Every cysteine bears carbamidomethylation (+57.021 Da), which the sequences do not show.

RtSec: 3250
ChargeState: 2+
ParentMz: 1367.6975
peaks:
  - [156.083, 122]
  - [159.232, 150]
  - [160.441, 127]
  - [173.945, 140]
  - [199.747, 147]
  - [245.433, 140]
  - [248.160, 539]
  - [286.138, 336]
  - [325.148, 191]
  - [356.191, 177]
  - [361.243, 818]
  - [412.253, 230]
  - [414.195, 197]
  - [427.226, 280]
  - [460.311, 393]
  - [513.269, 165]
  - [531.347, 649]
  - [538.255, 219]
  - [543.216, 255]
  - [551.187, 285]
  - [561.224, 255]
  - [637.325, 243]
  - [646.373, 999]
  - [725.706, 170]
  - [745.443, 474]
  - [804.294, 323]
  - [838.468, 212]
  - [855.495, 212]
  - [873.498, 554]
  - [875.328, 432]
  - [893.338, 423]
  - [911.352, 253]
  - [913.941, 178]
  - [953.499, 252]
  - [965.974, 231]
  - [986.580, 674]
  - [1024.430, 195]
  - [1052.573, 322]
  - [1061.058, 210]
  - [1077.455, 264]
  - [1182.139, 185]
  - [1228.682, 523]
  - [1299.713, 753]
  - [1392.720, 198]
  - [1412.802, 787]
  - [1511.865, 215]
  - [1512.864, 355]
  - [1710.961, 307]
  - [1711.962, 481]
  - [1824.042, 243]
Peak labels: 248.160 is y2 | 286.138 is int VDA | 356.191 is int NQL | 361.243 is y3 | 412.253 is int IAQV | 414.195 is int QVDA | 427.226 is int IANQ | 460.311 is y4 | 531.347 is y5 | 551.187 is b5 | 646.373 is y6 | 745.443 is y7 | 855.495 is y8-H2O | 873.498 is y8 | 893.338 is b9-H2O | 911.352 is b9 | 986.580 is y9 | 1024.430 is b10 | 1077.455 is b11-H2O | 1228.682 is y11 | 1299.713 is y12 | 1412.802 is y13 | 1511.865 is y14 | 1512.864 is y14 isotope | 1710.961 is y16 | 1711.962 is y16 isotope | 1824.042 is y17
What it could be:
* DAFGCTSTAIAQVIANQLQVDAVLTK | almost certain, 99%
PTMs: only the fixed ones
Calculated mass: 2733.4007 Da
Error: -7.4 ppm
Explained intensity: 70%
Backbone bonds with an ion: 15 of 25
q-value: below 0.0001
Organism: Flavobacterium johnsoniae
Precursor neutral mass: 2733.380 Da

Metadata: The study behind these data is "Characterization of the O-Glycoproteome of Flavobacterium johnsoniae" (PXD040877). This sample is of Flavobacterium johnsoniae UW101 origin. Sample conditions: strain: UW101; material: soluble fraction; extract: SDS-PAGE gel bands, trypsin digest. The protein sample was treated with trypsin for digestion. The mass spectrometer was Orbitrap Fusion Lumos.